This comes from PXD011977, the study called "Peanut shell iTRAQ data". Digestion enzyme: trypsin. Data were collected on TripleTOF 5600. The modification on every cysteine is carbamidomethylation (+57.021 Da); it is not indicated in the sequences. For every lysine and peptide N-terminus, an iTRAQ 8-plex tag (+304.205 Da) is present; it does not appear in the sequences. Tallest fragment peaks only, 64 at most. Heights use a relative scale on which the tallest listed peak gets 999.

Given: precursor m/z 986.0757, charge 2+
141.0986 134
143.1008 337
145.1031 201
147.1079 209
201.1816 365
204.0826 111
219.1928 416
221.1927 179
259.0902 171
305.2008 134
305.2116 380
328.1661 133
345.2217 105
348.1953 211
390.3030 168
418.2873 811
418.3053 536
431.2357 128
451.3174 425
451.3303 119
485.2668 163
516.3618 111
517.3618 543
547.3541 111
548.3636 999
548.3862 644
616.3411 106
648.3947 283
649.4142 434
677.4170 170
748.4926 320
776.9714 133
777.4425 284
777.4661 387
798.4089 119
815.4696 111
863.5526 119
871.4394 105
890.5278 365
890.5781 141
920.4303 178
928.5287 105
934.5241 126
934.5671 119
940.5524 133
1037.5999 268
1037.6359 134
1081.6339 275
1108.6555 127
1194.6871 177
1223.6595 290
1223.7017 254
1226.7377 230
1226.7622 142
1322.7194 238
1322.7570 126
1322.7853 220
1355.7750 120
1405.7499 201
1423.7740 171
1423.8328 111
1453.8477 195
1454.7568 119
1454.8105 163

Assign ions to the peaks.
451.3174 -> y1, 548.3636 -> y2, 649.4142 -> y3, 748.4926 -> y4, 934.5671 -> y6, 1081.6339 -> y7, 1194.6871 -> y8, 1454.8105 -> y10, 517.3618 -> b2, 648.3947 -> b3, 777.4425 -> b4, 890.5278 -> b5, 1037.5999 -> b6, 1108.6555 -> b7, 1223.6595 -> b8, 1322.7194 -> b9, 1423.7740 -> b10, 1405.7499 -> b10-H2O, 390.3030 -> a1, 305.2116 -> intact tag

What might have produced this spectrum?
IVMELFADVTPK (confidence 99%)